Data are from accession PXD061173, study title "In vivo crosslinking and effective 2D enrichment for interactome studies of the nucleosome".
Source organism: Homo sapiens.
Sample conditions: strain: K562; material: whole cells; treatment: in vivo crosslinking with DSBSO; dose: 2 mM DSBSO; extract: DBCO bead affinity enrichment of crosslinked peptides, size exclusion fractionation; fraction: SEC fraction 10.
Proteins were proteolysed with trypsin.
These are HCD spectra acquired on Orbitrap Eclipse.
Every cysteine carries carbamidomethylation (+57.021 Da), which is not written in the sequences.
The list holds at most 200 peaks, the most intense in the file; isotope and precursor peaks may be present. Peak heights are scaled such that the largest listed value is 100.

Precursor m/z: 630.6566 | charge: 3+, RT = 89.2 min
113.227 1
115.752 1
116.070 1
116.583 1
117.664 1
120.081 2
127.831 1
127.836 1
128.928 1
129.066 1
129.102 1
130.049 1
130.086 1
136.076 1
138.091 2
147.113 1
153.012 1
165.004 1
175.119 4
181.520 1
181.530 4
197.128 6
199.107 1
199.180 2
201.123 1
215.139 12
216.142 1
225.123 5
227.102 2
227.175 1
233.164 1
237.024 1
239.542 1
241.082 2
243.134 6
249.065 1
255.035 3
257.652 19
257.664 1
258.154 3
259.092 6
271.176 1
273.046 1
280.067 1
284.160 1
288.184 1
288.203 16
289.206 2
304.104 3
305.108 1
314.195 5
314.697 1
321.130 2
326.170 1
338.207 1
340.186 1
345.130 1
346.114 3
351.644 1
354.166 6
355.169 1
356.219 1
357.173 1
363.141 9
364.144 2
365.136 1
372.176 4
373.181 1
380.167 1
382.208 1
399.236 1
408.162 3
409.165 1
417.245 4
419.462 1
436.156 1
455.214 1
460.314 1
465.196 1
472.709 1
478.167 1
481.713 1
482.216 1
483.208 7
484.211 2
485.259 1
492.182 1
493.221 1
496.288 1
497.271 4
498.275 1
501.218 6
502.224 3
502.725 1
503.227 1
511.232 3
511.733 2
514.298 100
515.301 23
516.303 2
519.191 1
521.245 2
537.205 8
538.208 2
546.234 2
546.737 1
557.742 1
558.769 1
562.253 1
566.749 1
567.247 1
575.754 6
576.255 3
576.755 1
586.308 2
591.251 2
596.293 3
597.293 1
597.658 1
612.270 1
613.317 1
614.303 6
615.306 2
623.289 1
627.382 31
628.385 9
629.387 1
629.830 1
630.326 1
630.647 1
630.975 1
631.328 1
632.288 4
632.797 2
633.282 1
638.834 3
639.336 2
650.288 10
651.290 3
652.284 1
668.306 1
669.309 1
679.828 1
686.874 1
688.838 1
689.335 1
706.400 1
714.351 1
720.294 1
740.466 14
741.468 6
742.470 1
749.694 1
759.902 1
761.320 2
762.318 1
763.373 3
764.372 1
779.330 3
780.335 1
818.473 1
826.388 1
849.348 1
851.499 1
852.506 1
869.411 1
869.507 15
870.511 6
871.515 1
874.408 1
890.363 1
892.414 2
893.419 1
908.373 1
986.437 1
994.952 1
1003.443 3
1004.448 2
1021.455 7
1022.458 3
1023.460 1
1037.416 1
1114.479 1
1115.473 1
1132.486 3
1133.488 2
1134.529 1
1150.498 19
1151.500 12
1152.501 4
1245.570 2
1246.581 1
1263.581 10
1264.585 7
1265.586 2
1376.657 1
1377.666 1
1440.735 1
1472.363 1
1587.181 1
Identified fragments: -
Sequences that fit: no peptide assigned